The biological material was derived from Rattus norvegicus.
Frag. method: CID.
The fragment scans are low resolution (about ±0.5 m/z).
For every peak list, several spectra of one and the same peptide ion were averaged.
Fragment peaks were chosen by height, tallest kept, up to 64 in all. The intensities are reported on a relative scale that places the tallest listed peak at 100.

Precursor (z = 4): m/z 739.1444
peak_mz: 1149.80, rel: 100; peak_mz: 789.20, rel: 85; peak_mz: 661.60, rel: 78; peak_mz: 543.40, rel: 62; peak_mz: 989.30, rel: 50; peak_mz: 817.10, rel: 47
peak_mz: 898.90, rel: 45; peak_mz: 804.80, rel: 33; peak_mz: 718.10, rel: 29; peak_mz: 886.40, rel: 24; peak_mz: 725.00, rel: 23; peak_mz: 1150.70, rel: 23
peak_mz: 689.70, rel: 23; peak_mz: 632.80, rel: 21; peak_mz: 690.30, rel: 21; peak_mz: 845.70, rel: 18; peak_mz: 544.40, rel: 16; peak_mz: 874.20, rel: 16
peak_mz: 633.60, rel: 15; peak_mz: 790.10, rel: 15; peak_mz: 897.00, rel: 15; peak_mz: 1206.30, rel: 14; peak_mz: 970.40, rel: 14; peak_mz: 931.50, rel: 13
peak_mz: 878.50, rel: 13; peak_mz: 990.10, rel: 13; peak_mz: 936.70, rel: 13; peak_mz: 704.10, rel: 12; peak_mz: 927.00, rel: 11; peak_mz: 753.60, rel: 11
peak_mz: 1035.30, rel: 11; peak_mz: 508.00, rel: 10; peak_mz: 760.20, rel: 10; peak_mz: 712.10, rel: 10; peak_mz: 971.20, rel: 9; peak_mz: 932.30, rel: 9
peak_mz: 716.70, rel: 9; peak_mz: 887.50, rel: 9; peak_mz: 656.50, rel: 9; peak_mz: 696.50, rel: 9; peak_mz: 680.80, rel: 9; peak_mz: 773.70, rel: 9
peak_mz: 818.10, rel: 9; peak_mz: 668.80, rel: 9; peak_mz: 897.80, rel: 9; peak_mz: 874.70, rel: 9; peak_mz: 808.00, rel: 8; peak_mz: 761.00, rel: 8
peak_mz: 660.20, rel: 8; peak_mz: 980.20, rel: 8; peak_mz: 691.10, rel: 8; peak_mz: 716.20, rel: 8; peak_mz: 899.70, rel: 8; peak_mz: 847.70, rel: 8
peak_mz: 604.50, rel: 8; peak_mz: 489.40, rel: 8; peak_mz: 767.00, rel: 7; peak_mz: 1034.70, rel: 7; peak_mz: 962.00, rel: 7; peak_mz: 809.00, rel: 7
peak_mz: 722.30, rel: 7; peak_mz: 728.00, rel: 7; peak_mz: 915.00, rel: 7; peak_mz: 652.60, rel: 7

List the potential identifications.
KFLFDLNVDDGLAALGYSKDDIPSLVK (99%)

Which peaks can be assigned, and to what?
543.40 is y5; 656.50 is y6; 886.40 is y8; 508.00 is y9 2+; 661.60 is y12 2+; 718.10 is y13 2+; 753.60 is y14 2+; 789.20 is y15 2+; 874.20 is y17 2+; 931.50 is y18 2+; 989.30 is y19 2+; 878.50 is b7; 489.40 is b8 2+; 604.50 is b10 2+; 725.00 is b13 2+; 817.10 is b15 2+; 927.00 is b17 2+; 970.40 is b18 2+; 1034.70 is b19 2+; 1149.80 is b21 2+; 767.00 is b21 3+; 1206.30 is b22 2+; 804.80 is b22 3+; 632.80 is b11 2+ or y11 2+; 845.70 is y16 2+ or b16 2+; 544.40 is y5 iso1; 887.50 is y8 iso1

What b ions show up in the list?
b7, b8, b10, b13, b15, b17, b18, b19, b21 and b22.

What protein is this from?
Hydroxyacid-oxoacid transhydrogenase, mitochondrial (Adhfe1, Q4QQW3), residues 409 to 435.

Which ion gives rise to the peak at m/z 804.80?
The peak at m/z 804.80 is the ion b22 3+, which here means the first 22 residues (KFLFDLNVDDGLAALGYSKDDI), charge 3+.

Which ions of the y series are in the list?
y5, y6, y8, y9, y12, y13, y14, y15, y17, y18 and y19.